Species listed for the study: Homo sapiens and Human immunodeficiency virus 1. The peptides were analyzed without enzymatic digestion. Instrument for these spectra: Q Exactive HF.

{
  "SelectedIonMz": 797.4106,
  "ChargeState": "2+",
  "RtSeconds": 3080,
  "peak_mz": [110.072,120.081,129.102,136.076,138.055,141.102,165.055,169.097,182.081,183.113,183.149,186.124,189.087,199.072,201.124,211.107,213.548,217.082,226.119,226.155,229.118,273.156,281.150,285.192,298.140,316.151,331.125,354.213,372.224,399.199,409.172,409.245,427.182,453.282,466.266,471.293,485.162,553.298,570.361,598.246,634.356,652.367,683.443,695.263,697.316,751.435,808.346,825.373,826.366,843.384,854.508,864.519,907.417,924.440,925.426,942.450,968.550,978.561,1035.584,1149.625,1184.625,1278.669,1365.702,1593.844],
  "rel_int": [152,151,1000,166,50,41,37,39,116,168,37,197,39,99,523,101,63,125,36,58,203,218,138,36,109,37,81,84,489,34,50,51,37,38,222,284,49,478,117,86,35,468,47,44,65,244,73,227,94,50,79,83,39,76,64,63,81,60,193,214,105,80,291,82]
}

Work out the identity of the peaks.
a2 201.12, internal VSGK 372.22, y5 553.30, y6 652.37, y13 1365.70, y7 751.44, b8-H2O 825.37, y4 466.27, internal SGK 273.16, y11 1149.63, b2 229.12, internal GK 186.12, y10 1035.58, imm Y 136.08, y2 281.15, internal SE 217.08, y1 182.08, b3-H2O 298.14, b2-H2O 211.11, internal SE-H2O 199.07, b8-NH3 826.37, b6-H2O 598.25, y8 864.52, internal SEN 331.13, y12 1278.67, b9-H2O 924.44, b9-NH3 925.43, b9 942.45, y9 978.56, y3 409.25, b8 843.38, internal SE-CO 189.09, b3 316.15, b4-H2O 427.18, internal GKV 285.19, y6-H2O 634.36, internal NGNL 399.20

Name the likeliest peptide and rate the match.
EVSENGNLVVSGKVY
Confidence: 0.99
Other possibilities: n/a